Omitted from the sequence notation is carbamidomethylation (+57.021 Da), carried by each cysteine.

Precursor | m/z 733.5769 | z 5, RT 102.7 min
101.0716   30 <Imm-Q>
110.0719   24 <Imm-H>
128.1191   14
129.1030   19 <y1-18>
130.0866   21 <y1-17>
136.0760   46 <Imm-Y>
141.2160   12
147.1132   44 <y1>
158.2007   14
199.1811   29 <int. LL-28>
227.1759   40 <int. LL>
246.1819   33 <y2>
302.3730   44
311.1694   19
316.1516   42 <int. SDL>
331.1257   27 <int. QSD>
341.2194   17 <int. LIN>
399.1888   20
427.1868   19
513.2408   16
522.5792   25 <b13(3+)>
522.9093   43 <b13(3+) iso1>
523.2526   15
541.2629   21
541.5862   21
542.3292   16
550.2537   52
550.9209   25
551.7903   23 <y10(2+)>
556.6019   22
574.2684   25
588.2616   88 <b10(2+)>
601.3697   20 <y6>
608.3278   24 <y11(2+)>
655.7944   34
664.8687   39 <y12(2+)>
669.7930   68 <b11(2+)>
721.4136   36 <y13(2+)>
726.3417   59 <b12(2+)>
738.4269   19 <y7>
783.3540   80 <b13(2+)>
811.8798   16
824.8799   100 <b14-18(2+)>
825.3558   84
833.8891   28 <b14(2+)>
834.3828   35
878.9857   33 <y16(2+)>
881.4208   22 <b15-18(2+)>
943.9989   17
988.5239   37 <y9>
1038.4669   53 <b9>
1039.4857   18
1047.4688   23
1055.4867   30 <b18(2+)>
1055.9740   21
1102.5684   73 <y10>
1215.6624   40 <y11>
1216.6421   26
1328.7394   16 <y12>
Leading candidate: DTHADRLNDHYLNTLQSDLLLINYSHNAAVVK
How sure: 0.99
Other candidates: none found
PTMs: none
Calculated mass: 3662.8441 Da
Bonds covered: 17 of 31
Protein: Large ribosomal subunit protein uL5m (MRPL7, P36519)
Protein positions: 63-94
Organism: Saccharomyces cerevisiae
Stretches of unproven order: D1-D9, L15-Q16, S17-D18, Y24-S25, N27-V30

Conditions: Organism: Saccharomyces cerevisiae. Mitochondria (1 mg) isolated by differential centrifugation, solubilised in 1% digitonin, separated by blue native gradient PAGE, cryo-sliced (300 µm); slices digested and analysed by LC-MS/MS on an Orbitrap Exploris 480. Sample details: material: isolated mitochondria; extract: digitonin-solubilised protein complexes, blue native gel slice; fraction: gel slice 113. Digestion protease: trypsin. MS instrument: Orbitrap Exploris 480.